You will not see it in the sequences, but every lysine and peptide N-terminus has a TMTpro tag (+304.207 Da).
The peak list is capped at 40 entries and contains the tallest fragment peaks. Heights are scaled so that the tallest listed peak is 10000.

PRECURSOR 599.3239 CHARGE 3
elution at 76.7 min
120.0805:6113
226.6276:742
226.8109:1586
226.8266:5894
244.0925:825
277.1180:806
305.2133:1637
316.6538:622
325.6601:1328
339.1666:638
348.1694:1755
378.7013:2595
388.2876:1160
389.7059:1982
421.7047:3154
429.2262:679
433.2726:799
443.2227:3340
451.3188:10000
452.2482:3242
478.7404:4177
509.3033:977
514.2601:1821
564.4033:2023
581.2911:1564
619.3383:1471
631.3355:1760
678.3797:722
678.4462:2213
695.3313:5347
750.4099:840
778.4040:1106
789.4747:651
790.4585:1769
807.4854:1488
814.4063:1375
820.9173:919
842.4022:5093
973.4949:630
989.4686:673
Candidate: M[Oxidation]ENFFENLK
Probability correct: 99%
Modifications: oxidation on M1; Formula: C69[13C]14H128N14[15N]4O23S; Intensity explained: 56%; Protein match: Agmatinase (speB, Q6MHV0); Residues: 77-85; Taxon: Bdellovibrio bacteriovorus; Residues whose order the peaks leave open: none
Fragment ions: 451.3188 y1, 120.0805 imm F, 695.3313 b3, 842.4022 b4, 452.2482 b1, 678.4462 y3, 564.4033 y2, 790.4585 y4-NH3, 631.3355 b3-CH4SO, 305.2133 tag ion, 581.2911 b2, 807.4854 y4, 814.4063 a4, 778.4040 b4-CH4SO, 244.0925 int(EN), 277.1180 int(FE), 989.4686 b5, 789.4747 y4-H2O

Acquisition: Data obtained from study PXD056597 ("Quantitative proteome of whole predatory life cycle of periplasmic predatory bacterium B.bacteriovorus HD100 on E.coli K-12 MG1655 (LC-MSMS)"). Taxonomy: Bdellovibrio bacteriovorus HD100. Sample details: strain: HD100 and K-12 MG1655; material: cell pellet; genotype: wild type; medium: Ca/HEPES buffer. The digestion used trypsin. Spectrometer: Orbitrap Fusion Lumos.